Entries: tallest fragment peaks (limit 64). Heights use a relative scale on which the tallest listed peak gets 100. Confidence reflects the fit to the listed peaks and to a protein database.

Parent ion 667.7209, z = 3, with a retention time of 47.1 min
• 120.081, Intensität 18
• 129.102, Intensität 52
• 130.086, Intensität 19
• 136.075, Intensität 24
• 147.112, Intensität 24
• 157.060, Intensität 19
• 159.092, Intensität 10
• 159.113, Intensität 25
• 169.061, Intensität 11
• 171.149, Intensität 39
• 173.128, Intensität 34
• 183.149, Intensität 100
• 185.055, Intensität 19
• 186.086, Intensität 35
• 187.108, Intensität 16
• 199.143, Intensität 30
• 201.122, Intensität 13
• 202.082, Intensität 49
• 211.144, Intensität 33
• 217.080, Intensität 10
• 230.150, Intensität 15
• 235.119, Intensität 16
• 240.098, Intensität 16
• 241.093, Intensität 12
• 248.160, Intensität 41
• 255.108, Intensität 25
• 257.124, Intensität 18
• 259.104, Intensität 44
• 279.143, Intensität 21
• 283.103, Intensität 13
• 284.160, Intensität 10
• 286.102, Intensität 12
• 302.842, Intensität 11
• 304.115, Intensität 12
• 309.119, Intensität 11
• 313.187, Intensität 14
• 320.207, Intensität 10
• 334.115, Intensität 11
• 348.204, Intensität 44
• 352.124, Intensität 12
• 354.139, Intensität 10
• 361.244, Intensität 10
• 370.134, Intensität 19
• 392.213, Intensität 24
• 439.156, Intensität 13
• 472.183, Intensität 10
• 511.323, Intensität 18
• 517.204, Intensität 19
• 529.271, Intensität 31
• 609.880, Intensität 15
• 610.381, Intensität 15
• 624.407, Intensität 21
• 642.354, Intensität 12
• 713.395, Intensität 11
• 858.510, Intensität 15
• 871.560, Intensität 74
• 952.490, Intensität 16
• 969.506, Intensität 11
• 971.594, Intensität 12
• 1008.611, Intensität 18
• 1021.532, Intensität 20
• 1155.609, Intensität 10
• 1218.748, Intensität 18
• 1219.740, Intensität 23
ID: SNGQSVPIPIHPSKVVITK (0.90)
Modified residues: none
Elemental formula: C90H153N25O26
Calculated monoisotopic mass: 2000.1419 Da
Bond coverage: 8 of 18
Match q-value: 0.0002
Order not fixed by the main ion series: S1-N2, Q4-I8, P9-I10, P12-V16
Fragment matches:
y1+	147.112
y2+	248.160
y3+	361.244
y8+	871.560
y9+	1008.611
y11+	1218.748
y11++	609.880
b2+	202.082
b3+	259.104
y1-H2O+	129.102
y1-NH3+	130.086
y2-H2O+	230.150
b2-NH3+	185.055
b3-H2O+	241.093
b4-NH3+	370.134
int SVP	284.160
int PSK	313.187
int PIH	348.204
int PSKVV	511.323
int PSKVVI	624.407
y11++ isotope	610.381
Likely co-fragmented peptide: QGANYVSESVQQALHGTSK, 3+, precursor 668.66. Ions: b2+ 186.086, b3+ 257.124, y4+ 392.213, y5+ 529.271, y6+ 642.354, y7+ 713.395, y9+ 969.506, y11+ 1155.609

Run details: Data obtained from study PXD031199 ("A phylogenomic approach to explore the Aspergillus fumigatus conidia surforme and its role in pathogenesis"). Sample details: material: conidial surface peptides (trypsin shaving); medium: potato dextrose agar. Digestion: trypsin. Spectra were acquired on Q Exactive HF.